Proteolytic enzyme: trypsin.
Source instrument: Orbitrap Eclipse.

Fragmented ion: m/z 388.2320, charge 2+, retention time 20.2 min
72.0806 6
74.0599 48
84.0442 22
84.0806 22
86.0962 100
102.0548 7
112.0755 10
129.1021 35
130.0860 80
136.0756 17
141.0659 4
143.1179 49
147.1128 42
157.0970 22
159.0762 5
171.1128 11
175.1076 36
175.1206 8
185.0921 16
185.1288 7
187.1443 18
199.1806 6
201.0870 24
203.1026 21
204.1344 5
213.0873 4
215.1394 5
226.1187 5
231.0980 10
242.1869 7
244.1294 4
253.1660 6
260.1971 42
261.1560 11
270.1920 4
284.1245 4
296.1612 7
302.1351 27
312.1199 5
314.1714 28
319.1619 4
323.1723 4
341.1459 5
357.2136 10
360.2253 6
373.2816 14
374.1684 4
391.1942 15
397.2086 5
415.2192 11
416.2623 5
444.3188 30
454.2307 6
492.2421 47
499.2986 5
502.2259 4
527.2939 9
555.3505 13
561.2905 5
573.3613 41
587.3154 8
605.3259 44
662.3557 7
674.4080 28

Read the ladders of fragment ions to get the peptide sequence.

The precursor ion at m/z 388.2320 carries charge 2+, so its neutral mass is 774.449 Da.

y ions read from the C-terminal end; the starting point is water plus a proton (19.018):
y1 147.1128: +128.0950 = K
y2 260.1971: +113.0843 = L/I
y3 373.2816: +113.0845 = L/I
y4 444.3188: +71.0372 = A
y5 573.3613: +129.0425 = E
y6 674.4080: +101.0467 = T
Subtract the last y ion from the whole peptide (MH+): 101.05 = T

This spectrum was matched to TTEALLK, which has a computed mass of 774.449 Da. The ladders do not distinguish L from I.

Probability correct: 0.99
Explained peaks: 74.0599 a1, 84.0442 immonium E-H2O, 84.0806 immonium K-NH3, 86.0962 immonium L/I, 102.0548 immonium E, 129.1021 y1-H2O, 130.0860 y1-NH3, 147.1128 y1, 175.1076 a2, 185.0921 b2-H2O, 185.1288 int(AL), 201.0870 int(EA), 203.1026 b2, 213.0873 int(TE-H2O), 231.0980 int(TE), 242.1869 y2-H2O, 260.1971 y2, 284.1245 int(TEA-H2O), 296.1612 int(EAL-H2O), 302.1351 int(TEA), 314.1714 int(EAL), 373.2816 y3, 415.2192 int(TEAL), 444.3188 y4, 555.3505 y5-H2O, 573.3613 y5, 674.4080 y6